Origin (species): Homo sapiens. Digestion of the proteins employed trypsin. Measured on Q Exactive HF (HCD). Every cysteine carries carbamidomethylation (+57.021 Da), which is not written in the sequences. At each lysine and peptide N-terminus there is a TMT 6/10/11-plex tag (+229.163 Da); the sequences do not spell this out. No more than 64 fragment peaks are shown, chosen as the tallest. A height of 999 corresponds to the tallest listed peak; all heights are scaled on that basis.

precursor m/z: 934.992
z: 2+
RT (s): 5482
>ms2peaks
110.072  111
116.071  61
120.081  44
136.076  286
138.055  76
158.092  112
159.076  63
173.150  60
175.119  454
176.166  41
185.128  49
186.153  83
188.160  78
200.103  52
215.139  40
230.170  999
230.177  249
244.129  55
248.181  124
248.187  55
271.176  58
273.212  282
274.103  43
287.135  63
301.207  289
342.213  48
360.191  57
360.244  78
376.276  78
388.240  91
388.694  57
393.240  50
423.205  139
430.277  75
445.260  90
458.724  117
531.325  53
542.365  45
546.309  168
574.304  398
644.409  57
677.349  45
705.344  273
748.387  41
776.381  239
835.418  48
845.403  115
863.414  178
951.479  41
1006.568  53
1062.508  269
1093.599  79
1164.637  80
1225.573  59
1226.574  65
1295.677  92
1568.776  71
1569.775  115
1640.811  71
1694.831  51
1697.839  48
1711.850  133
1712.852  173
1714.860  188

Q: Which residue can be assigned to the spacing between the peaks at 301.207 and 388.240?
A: Between the peaks lies a gap of 87.033, matching serine (S), for which the residue mass is 87.032.

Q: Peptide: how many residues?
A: It has 16 residues.

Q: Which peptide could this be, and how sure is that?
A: ASGEMASAQYITAALR [firm]

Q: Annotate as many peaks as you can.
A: [(175.119, "y1"), (430.277, "y4"), (531.325, "y5"), (644.409, "y6"), (1006.568, "y9"), (1093.599, "y10"), (1164.637, "y11"), (1295.677, "y12"), (1568.776, "y15"), (301.207, "b1"), (388.240, "b2"), (445.260, "b3"), (574.304, "b4"), (705.344, "b5"), (776.381, "b6"), (863.414, "b7"), (1062.508, "b9"), (1225.573, "b10"), (158.092, "y1-NH3"), (271.176, "y2-NH3"), (342.213, "y3-NH3"), (845.403, "b7-H2O"), (273.212, "a1"), (360.244, "a2"), (546.309, "a4"), (677.349, "a5"), (748.387, "a6"), (835.418, "a7"), (159.076, "internal-AS"), (185.128, "internal-AL"), (200.103, "internal-AQ"), (215.139, "internal-IT"), (244.129, "internal-TAA"), (274.103, "internal-SGE"), (287.135, "internal-SAQ"), (136.076, "Y immonium"), (230.170, "intact tag"), (1226.574, "b10 13C"), (1569.775, "y15 13C")]

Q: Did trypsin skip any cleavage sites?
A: None were missed.

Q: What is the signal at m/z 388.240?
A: The peak at m/z 388.240 comes from b2, that is, the first 2 residues (AS), charge 1+.

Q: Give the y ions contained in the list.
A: y1, y4, y5, y6, y9, y10, y11, y12 and y15.